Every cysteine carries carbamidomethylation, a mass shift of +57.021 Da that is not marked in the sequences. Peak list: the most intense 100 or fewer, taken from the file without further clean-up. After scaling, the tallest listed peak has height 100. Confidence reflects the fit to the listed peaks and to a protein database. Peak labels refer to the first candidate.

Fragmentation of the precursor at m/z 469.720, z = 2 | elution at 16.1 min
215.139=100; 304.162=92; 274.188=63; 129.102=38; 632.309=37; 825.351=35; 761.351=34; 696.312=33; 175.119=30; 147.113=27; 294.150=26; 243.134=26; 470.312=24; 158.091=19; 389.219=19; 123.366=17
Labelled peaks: 129.10 is y1-H2O; 147.11 is y1; 215.14 is a2; 243.13 is b2; 294.15 is y2; 632.31 is y5-CH4SO; 696.31 is y5; 761.35 is y6-CH4SO; 825.35 is y6
Putative peptide: IEECIM(+15.99)K (99%)
PTMs: oxidation on M6 | Formula: C38H67N9O14S2 | Calculated monoisotopic mass: 937.4249 Da | Intensity explained: 57% | Backbone bonds with an ion: 4 of 6 | Residues whose order the peaks leave open: E3-I5

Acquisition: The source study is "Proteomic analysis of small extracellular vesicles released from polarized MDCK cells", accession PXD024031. Origin (species): Canis lupus familiaris. Sample conditions: strain: MDCK; material: small extracellular vesicles (100,000 g pellet) from conditioned medium; medium: culture medium without fetal bovine serum. Digestion was done with trypsin. The peptides were measured on Q Exactive.